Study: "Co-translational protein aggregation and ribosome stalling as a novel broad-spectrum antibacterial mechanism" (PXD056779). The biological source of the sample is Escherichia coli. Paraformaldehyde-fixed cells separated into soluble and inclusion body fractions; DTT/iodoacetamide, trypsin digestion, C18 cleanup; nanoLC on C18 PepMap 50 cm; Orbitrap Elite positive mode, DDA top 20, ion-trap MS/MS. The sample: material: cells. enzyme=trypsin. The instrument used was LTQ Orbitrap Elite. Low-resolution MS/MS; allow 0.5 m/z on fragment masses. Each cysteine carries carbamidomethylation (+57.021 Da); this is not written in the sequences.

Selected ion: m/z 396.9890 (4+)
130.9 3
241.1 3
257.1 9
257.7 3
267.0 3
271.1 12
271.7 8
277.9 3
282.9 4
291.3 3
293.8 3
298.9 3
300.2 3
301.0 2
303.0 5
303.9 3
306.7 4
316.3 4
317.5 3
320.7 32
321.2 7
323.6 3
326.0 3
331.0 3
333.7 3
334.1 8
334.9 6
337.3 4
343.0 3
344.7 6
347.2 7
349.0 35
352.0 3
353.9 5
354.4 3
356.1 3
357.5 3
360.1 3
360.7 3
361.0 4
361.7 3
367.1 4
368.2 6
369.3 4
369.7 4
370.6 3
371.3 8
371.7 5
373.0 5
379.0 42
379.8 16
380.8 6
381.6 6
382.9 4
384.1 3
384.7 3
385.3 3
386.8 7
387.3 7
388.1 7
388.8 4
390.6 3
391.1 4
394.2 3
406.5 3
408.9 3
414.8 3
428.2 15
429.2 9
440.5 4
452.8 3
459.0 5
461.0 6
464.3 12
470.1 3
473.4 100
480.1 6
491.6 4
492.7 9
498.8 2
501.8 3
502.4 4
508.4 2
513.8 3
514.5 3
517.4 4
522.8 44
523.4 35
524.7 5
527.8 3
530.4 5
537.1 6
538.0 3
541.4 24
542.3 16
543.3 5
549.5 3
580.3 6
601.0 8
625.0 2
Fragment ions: 385.3 -> y3 +PLR | 473.4 -> y8(2+) | 522.8 -> y9(2+) +V | 349.0 -> y9(3+) | 371.3 -> b3 +RTI | 428.2 -> b4 +G | 541.4 -> b5 +L | 601.0 -> b11(2+) | 464.3 -> y8-18(2+) | 271.1 -> b5(2+) or y2-17 | 320.7 -> b8(3+) or b6(2+)
Sequence: RTIGLVYRPGSPLR
Confidence in the match: near certain, 99%
Mods: none
Formula: C71H121N23O18
Calculated mass: 1583.9260 Da
Bonds covered: 5 of 13
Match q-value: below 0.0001
Protein's organism: Escherichia coli
Measured neutral mass: 1583.927 Da
Order taken from the database: R1-I3, Y7-S11, P12-R14